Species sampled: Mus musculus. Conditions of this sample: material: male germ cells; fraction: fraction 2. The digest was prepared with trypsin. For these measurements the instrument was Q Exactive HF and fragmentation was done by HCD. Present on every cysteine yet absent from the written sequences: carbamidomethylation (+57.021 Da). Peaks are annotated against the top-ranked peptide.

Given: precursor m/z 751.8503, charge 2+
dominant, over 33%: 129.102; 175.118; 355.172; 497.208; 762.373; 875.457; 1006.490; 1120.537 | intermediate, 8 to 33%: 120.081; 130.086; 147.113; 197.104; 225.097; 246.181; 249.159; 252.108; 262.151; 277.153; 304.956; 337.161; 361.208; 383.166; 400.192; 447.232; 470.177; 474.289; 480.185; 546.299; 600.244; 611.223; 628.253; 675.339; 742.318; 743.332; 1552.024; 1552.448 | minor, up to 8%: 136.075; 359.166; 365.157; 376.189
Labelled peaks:
1120.537	y10
762.373	y7
875.457	y8
1006.490	y9
175.118	y1
497.208	b5
355.172	a4
383.166	b4
628.253	b6
546.299	y5
675.339	y6
447.232	y4
225.097	internal SH
252.108	internal HN
743.332	prec-NH3 2+
197.104	internal SH-CO
470.177	internal SHNM
480.185	b5-NH3
262.151	y2
611.223	b6-NH3
359.166	y3-NH3
376.189	y3
365.157	b4-H2O
Sequence: TGSHNMLSEVANSR (prob. 99%)
Molecular formula: C59H99N21O23S; Precursor error: -5.5 ppm; Share of listed intensity explained: 77%; Backbone bonds with an ion: 10 of 13; Protein's organism: Mus musculus; Precursor neutral mass: 1501.686 Da; Residues whose order the peaks leave open: T1-H4